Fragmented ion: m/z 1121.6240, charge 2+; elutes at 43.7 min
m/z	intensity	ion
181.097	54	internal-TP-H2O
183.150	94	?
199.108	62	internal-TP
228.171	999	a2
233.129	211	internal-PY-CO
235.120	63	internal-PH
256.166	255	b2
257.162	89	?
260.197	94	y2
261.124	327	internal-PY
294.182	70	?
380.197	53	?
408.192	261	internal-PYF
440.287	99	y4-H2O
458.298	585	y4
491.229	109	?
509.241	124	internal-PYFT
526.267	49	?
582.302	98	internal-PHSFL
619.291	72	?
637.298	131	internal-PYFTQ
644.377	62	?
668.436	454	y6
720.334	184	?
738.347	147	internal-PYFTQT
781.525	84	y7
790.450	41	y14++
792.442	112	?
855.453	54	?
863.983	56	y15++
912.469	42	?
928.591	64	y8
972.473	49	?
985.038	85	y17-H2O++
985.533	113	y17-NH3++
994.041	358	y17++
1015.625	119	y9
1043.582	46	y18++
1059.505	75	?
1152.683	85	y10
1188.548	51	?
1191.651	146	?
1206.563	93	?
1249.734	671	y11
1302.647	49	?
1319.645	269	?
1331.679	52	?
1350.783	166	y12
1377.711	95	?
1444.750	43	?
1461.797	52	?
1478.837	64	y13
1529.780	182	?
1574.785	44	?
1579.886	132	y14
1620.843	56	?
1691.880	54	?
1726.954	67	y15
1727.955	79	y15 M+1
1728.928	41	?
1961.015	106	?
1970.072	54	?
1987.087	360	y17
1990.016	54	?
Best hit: [Carbamidomethyl]-VVPYFTQTPHSFLPLPTIK, 0.80
Neutral mass: 2241.233 Da

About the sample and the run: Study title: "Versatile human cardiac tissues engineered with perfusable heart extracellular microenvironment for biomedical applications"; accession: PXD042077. The sample originates from Sus scrofa domesticus. Conditions of this sample: material: decellularized heart extracellular matrix hydrogel. The digesting enzyme was trypsin. Fragmentation by HCD; spectra measured on Q Exactive HF.